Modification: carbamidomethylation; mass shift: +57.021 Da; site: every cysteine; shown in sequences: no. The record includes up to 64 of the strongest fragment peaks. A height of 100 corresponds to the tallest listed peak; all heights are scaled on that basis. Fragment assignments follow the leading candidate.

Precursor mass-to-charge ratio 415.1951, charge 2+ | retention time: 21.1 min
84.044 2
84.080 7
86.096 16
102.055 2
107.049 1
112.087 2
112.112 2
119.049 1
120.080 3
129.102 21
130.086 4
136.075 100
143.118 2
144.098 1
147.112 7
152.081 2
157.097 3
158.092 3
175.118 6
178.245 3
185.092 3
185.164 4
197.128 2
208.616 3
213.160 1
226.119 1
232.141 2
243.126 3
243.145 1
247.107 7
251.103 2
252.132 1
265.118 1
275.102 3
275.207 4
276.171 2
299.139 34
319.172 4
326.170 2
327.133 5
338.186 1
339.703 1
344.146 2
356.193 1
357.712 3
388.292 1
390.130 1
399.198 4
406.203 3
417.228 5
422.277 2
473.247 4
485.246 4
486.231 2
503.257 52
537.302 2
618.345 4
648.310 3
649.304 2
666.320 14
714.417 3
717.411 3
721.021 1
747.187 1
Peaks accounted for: imm. R-NH3 = 112.087; imm. Y = 136.075; internal SP-CO = 157.097; y1-NH3 = 158.092; y1 = 175.118; internal SP = 185.092; y4^2+ = 208.616; y2 = 232.141; y5-H2O^2+ = 243.126; internal YS = 251.103; y5^2+ = 252.132; a2 = 299.139; y3 = 319.172; b2 = 327.133; y4-NH3 = 399.198; y5-H2O = 485.246; y5-NH3 = 486.231; y5 = 503.257; y6-H2O = 648.310; y6 = 666.320
Candidates, best first:
1. YYSPSGR 0.99
Modified residues: none
Formula: C37H52N10O12
Monoisotopic mass: 828.3766 Da
Precursor error: -1.2 ppm
Cleavages seen: 6 of 6
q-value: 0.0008
Residues whose order the peaks leave open: none

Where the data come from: The biological material was derived from Prevotella intermedia ATCC 25611 = DSM 20706. Recorded for this sample: strain: ATCC 25611. Proteolytic enzyme: trypsin. Mass spectrometer used: Orbitrap Fusion Lumos.